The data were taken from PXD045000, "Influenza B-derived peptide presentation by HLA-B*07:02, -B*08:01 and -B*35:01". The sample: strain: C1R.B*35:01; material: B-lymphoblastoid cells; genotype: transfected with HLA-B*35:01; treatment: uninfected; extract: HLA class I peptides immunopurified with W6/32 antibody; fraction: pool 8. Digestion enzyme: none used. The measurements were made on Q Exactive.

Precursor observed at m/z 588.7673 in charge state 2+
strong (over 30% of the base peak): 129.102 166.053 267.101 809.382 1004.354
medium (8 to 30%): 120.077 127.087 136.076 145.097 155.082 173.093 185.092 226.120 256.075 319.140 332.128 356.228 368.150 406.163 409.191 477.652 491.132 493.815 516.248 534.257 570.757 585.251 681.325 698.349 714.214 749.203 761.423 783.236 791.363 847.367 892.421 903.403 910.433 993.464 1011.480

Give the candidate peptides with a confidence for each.
1. KFEEFQTTM[+15.9949]	99%

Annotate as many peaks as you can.
  166.053 y1
  267.101 y2
  809.382 b6
  892.421 b7-H2O
  681.325 b5
  910.433 b7
  993.464 b8-H2O
  534.257 b4
  406.163 internal FEE
  368.150 y3
  1011.480 b8
  516.248 b4-H2O

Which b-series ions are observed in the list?
b4, b5, b6, b7 and b8.

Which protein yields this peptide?
Gamma-taxilin (TXLNG, Q9NUQ3), residues 360 to 368.